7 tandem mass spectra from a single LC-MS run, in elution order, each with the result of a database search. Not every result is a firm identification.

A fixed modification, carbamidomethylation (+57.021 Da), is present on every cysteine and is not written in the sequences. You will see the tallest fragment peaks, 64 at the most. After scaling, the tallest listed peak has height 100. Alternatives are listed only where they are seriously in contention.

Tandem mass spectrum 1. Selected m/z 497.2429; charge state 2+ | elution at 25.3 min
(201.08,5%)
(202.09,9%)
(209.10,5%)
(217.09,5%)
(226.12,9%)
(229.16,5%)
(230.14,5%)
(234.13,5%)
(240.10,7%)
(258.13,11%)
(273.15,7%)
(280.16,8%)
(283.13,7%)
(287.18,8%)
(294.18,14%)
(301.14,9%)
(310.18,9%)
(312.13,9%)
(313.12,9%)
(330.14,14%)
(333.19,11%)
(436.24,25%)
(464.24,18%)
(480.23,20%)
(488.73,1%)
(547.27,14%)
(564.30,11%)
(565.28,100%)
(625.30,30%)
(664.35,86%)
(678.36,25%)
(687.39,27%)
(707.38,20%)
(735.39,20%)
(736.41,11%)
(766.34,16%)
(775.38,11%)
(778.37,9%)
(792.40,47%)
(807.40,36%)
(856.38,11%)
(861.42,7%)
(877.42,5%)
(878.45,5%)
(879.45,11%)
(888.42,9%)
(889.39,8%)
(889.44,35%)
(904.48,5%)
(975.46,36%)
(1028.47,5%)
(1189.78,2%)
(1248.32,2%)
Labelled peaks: [(202.09, "b2"), (312.13, "b3-H2O"), (313.12, "b3-NH3"), (330.14, "b3"), (436.24, "y3"), (488.73, "precursor-NH3²⁺"), (547.27, "y4-H2O"), (565.28, "y4"), (664.35, "y5"), (775.38, "y6-NH3"), (792.40, "y6"), (861.42, "y7-H2O"), (879.45, "y7")]
Peptide: NSQVENFR
Posterior probability: 0.70
Other possibilities: other 0.30

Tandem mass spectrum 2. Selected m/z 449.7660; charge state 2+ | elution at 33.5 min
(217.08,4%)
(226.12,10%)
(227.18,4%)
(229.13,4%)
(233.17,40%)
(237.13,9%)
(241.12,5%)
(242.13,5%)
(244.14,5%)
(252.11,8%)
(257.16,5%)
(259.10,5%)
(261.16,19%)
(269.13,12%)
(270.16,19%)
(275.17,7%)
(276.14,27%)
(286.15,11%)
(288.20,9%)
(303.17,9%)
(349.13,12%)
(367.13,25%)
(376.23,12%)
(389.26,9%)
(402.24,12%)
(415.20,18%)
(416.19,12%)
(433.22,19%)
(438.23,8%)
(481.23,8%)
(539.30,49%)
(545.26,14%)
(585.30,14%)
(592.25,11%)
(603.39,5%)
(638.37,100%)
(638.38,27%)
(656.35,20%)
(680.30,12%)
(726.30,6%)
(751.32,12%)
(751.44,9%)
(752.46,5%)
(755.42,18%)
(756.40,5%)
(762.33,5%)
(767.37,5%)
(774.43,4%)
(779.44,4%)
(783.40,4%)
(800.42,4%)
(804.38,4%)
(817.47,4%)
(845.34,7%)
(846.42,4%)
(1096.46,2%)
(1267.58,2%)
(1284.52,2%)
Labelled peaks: [(233.17, "a2"), (261.16, "b2"), (270.16, "y4²⁺"), (288.20, "y2"), (376.23, "y6²⁺"), (402.24, "y3"), (539.30, "y4"), (638.37, "y5"), (751.44, "y6")]
Peptide: FLVHNIR
Posterior probability: 0.80
Other possibilities: other 0.20

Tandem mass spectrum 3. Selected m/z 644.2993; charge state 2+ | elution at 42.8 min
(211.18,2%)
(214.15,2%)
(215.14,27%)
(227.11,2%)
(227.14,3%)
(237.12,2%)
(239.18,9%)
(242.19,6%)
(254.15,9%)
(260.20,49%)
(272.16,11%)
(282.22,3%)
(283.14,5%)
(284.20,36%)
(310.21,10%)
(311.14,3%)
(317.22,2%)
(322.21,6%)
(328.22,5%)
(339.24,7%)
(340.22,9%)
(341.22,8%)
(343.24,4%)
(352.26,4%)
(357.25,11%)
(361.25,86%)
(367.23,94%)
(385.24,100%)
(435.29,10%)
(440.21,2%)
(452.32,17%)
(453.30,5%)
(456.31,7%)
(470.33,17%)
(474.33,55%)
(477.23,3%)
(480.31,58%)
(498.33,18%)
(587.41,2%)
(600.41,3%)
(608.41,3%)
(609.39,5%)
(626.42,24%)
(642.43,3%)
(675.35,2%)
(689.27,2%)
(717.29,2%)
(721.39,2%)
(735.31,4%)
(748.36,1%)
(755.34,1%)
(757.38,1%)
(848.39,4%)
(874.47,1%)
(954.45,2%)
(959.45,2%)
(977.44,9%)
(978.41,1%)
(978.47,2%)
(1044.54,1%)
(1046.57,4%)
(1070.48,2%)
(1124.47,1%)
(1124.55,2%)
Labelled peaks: no ion series assigned
Peptide: unassigned

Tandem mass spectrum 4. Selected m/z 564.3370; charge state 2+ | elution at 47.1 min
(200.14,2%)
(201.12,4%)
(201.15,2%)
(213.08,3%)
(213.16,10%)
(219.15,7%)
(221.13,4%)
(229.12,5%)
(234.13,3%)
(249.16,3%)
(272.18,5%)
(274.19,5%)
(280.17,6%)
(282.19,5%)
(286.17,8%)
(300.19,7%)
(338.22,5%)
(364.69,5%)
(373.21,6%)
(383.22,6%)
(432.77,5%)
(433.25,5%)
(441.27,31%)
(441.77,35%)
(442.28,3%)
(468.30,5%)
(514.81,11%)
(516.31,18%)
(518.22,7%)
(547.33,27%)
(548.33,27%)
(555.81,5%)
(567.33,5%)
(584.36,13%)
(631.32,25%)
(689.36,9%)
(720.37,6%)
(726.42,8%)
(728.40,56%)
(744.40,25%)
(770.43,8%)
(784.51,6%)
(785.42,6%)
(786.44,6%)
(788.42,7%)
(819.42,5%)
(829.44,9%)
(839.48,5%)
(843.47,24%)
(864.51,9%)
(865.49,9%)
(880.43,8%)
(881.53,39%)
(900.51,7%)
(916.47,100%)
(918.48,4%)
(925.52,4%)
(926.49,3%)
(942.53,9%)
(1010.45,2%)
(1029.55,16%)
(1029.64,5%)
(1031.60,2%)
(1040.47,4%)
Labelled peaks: [(274.19, "y2"), (631.32, "y5"), (744.40, "y6"), (843.47, "y7")]
Peptide: RKVLQNDVR
Posterior probability: 0.40
Other possibilities: other 0.60

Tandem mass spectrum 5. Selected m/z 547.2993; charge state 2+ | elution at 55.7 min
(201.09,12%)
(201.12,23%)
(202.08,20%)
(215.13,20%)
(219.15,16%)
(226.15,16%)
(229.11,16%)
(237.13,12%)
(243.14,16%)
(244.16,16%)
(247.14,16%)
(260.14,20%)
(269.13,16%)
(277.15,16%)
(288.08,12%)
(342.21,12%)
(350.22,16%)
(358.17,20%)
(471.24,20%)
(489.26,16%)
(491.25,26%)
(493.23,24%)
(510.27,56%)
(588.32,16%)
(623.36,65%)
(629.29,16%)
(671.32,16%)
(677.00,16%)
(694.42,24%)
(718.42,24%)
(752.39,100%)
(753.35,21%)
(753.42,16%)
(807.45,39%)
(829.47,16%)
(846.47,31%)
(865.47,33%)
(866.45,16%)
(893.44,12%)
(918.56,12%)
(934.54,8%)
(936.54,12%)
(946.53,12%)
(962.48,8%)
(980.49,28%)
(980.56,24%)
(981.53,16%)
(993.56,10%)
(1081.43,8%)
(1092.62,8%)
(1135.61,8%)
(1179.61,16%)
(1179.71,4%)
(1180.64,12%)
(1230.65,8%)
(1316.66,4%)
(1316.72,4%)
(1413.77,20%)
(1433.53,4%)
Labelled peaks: [(201.12, "a2"), (229.11, "b2"), (358.17, "b3"), (471.24, "b4"), (623.36, "y5"), (718.42, "y6-H2O"), (865.47, "y7"), (962.48, "y8-H2O"), (980.49, "y8")]
Peptide: LDEITLSFR
Posterior probability: 0.40
Other possibilities: other 0.60

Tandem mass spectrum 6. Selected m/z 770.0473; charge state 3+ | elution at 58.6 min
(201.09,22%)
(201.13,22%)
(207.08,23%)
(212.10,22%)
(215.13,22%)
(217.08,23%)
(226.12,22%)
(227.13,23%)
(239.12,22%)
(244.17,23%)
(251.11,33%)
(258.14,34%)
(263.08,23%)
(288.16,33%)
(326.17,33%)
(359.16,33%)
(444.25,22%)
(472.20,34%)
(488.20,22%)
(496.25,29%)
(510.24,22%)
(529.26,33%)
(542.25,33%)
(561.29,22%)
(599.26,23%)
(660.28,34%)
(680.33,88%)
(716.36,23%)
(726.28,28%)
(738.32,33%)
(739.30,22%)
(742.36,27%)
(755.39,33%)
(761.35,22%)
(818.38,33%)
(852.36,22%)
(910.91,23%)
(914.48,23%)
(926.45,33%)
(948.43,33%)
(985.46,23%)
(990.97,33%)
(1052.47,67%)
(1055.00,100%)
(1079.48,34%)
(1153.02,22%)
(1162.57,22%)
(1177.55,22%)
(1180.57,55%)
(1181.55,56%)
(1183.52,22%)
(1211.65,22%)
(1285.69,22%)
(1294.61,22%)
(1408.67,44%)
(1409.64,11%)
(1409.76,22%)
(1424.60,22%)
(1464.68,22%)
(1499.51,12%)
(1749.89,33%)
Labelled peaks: [(258.14, "b3"), (680.33, "y7"), (1052.47, "y11"), (1162.57, "y12-H2O"), (1180.57, "y12"), (1408.67, "y14"), (1749.89, "y17")]
Peptide: SLGAETLEVDIKEAGDGQGGYAK
Posterior probability: 0.75
Other possibilities: other 0.25

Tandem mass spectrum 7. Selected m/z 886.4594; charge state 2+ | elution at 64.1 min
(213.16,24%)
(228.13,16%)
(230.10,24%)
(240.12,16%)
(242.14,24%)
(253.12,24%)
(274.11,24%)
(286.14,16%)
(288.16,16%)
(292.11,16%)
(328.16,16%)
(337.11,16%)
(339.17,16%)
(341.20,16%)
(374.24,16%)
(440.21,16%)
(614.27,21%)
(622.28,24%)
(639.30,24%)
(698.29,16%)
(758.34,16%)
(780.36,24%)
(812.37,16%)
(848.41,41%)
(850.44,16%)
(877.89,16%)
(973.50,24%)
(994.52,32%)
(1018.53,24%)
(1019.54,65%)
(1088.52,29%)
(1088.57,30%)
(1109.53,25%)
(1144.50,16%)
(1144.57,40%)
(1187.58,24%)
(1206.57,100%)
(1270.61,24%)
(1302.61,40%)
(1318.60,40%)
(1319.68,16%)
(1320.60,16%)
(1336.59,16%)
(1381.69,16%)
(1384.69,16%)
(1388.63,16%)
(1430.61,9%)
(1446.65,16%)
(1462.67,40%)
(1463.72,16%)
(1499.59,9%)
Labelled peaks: no ion series assigned
Peptide: none found

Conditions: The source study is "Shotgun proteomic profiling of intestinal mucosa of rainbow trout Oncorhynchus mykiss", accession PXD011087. Sample species: Oncorhynchus mykiss. Recorded for this sample: material: posterior intestinal mucosa; treatment: Yersinia ruckeri biotype 2 (A7959-11) bath exposure; time: 3 days post exposure; extract: FASP tryptic digest. The digest was prepared with trypsin. Instrument for these spectra: TripleTOF 5600.